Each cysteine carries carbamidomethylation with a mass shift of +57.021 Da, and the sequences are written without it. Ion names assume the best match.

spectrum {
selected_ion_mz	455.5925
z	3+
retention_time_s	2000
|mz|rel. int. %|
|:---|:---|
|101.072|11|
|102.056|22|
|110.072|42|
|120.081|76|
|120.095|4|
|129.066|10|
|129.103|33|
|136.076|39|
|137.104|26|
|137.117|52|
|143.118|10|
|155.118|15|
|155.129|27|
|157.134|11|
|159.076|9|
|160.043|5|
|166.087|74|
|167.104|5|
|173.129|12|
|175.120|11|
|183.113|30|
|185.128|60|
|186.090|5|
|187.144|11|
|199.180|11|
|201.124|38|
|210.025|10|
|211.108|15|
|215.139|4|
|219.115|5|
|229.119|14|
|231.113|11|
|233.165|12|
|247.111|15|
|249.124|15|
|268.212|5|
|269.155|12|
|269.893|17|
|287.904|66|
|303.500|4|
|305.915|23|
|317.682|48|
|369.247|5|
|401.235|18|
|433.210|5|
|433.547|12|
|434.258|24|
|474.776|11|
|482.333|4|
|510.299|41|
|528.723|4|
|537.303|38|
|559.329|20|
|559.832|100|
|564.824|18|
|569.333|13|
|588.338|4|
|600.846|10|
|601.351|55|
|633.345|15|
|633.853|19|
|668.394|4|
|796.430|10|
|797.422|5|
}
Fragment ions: 185.13: y1 | 369.25: y3 | 482.33: y4 | 668.39: y6 | 474.78: y8 2+ | 510.30: y9 2+ | 559.83: y10 2+ | 633.35: y11 2+ | 247.11: b2 | 601.35: y11-CH4SO 2+ | 183.11: b2-CH4SO | 433.21: b8-H2O 2+ | 219.12: a2 | 434.26: precursor-CH4SO 3+ | 102.06: imm E
Hits:
  VM[Oxidation]VANR[Label:13C(6)15N(4)]GEIAIR[Label:13C(6)15N(4)] - high, 99%
Modified residues: oxidation on M2, a heavy SILAC label on R6 and a heavy SILAC label on R12 | Elemental formula: C44[13C]12H101N11[15N]8O17S | Monoisotopic mass: 1363.7509 Da | Mass error: +3.5 ppm | Share of listed intensity explained: 29% | Backbone bonds with an ion: 8 of 11 | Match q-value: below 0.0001 | From protein: Pyruvate carboxylase, mitochondrial (PC, P11498) | Location: 40-51 | Order not fixed by the main ion series: N5-R6, G7-E8, A10-I11

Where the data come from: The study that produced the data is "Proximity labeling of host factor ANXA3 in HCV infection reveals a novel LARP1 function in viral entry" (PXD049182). The peptides result from digestion with trypsin. These are HCD spectra acquired on Q Exactive.